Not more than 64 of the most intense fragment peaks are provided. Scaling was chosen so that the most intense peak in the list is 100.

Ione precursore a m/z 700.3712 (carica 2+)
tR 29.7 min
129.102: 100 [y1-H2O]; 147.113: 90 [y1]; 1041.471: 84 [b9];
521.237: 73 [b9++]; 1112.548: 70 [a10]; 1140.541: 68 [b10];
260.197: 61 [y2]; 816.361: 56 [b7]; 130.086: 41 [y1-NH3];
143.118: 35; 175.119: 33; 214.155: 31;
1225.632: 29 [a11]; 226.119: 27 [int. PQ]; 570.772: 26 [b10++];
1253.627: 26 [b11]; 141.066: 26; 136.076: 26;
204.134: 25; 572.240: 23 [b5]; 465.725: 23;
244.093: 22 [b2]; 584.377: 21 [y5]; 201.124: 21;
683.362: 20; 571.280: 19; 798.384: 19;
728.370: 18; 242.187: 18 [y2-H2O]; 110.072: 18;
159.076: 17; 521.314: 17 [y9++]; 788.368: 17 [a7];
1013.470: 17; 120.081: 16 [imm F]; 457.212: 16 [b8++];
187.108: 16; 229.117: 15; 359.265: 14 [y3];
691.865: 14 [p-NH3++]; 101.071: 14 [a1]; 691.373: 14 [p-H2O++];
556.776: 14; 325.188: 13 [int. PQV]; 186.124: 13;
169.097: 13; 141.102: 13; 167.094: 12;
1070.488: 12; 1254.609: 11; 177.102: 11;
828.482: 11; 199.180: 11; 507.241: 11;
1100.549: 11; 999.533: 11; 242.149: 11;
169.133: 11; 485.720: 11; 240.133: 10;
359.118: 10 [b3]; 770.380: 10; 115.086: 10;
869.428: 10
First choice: (+57.02)-ADDGRPFPQVIK
P(correct): 0.45
Also possible: AD(+57.02)DGRPFPQVIK (0.25)
Localization is not certain.
Neutral mass: 1398.728 Da

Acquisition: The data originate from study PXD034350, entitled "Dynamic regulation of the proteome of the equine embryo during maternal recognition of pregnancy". The specimen is from Equus caballus. Recorded for this sample: material: embryo (conceptus). The sample was digested using trypsin. Acquisition: HCD on Q Exactive HF.